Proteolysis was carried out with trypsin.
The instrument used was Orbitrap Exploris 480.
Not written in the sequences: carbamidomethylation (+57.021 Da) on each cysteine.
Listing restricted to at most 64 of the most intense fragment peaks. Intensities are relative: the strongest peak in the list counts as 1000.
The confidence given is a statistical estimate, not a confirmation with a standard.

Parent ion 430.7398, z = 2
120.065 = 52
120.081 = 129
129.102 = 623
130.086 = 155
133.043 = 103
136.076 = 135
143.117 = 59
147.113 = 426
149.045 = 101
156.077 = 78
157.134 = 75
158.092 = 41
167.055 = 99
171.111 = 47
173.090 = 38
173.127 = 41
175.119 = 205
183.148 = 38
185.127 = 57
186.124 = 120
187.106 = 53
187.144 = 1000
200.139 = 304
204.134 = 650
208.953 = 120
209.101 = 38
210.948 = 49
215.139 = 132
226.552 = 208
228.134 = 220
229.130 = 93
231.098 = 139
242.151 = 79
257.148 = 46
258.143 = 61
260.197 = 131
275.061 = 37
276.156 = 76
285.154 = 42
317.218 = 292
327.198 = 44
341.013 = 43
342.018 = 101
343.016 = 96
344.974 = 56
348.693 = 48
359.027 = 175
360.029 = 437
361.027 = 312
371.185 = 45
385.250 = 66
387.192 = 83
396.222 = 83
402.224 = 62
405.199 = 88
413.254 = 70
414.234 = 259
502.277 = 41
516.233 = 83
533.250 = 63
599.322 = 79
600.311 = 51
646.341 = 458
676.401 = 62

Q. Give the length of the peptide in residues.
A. Number of residues: 7.

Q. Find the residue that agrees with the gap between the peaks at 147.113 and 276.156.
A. The observed gap, 129.043, agrees with the residue mass of glutamate (E), 129.043.

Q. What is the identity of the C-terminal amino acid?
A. Residue: lysine (K).

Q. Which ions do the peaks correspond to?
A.
mz,ion
147.113,y1
276.156,y2
405.199,y3
646.341,y5
215.139,b2
129.102,y1-H2O
130.086,y1-NH3
258.143,y2-H2O
387.192,y3-H2O
516.233,y4-NH3
187.144,a2

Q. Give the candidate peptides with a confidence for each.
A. TILQEEK, probability 98%